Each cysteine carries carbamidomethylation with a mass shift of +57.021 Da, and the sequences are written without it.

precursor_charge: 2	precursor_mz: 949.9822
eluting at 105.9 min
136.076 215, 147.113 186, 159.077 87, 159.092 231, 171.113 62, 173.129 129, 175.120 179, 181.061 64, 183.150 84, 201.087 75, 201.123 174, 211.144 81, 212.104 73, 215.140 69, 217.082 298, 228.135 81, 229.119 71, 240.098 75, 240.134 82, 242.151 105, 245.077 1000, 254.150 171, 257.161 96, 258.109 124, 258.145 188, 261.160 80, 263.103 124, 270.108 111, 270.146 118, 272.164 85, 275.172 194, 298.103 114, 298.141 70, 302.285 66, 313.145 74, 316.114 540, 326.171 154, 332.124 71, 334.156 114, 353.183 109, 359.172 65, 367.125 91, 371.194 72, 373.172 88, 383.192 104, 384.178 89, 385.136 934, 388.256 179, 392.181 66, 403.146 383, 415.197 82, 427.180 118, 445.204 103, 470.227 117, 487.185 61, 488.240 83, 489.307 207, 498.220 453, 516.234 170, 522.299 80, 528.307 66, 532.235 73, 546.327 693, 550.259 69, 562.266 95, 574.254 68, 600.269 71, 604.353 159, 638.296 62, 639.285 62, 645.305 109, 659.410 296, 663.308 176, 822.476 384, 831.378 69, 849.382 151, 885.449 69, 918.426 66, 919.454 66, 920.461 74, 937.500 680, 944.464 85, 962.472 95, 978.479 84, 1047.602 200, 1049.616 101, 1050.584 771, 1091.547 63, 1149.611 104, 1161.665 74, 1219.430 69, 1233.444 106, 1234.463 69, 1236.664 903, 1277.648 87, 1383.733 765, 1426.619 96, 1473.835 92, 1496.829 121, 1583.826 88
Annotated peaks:
mz,ion
147.113,y1+ +K
275.172,y2+ +Q
388.256,y3+ +L
489.307,y4+ +T
546.327,y5+ +G
659.410,y6+ +L
822.476,y7+ +Y
937.500,y8+ +D
1050.584,y9+ +L
1236.664,y10+ +W
1383.733,y11+ +F
1496.829,y12+ +L
245.077,b2+ +DE
316.114,b3+ +A
403.146,b4+ +S
516.234,b5+ +L
663.308,b6+ +F
849.382,b7+ +W
962.472,b8+ +L
257.161,y2-H2O+
258.145,y2-NH3+
298.103,b3-H2O+
385.136,b4-H2O+
498.220,b5-H2O+
831.378,b7-H2O+
217.082,a2+
159.077,int AS
171.113,int LG
173.129,int SL-CO
201.087,int EA
201.123,int SL
215.140,int TL
229.119,int LD
242.151,int LQ
261.160,int LF
334.156,int FW
392.181,int LDY
415.197,int WLD
562.266,int FWLD
136.076,Imm-Y
159.092,Imm-W
Leading candidate: DEASLFWLDYLGTLQK
How sure: 99%
Could also be: none close
Mods: none | Formula: C89H131N19O27 | Theoretical neutral mass: 1897.9462 Da | Bonds covered: 14 of 15 | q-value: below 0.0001 | Neutral mass: 1897.950 Da

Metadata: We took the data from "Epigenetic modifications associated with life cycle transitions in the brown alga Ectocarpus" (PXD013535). Material from Ectocarpus siliculosus was analysed. Sample conditions: strain: Ec32; material: histones from isolated nuclei; extract: acid-extracted histones, SDS-PAGE gel band, protease digest. The protein sample was treated with trypsin for digestion. Data were collected with HCD fragmentation on Q Exactive HF-X.